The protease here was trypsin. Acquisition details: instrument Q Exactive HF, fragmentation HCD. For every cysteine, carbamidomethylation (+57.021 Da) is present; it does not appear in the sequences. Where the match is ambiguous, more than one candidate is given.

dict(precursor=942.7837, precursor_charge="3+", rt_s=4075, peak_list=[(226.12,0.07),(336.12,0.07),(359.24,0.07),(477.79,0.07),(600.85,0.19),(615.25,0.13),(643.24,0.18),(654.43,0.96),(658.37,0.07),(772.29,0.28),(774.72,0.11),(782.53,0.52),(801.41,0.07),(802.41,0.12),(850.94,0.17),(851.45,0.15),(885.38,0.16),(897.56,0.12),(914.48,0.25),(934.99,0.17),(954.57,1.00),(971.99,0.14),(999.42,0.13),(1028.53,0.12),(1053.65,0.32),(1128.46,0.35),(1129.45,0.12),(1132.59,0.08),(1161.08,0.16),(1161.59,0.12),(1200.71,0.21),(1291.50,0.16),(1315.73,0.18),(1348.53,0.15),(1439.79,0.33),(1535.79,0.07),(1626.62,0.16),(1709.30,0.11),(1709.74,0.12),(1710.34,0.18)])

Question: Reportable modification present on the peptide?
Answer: No, there is none to report.

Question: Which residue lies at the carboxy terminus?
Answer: Arginine (R).

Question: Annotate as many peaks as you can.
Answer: 336.12 int(GYD), 359.24 y3, 477.79 y9++, 600.85 y11++, 615.25 a5, 643.24 b5, 654.43 y6, 658.37 y12++, 772.29 b6, 782.53 y7, 885.38 b7, 897.56 y8, 914.48 y16++, 954.57 y9, 999.42 b8, 1053.65 y10, 1128.46 b9, 1161.08 y20++, 1200.71 y11, 1291.50 b10, 1315.73 y12, 1348.53 b11, 1535.79 y14, 1626.62 b13

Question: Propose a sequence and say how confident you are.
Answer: DDFQHELNEYGYDFVGDKPVVLAR, probability 99%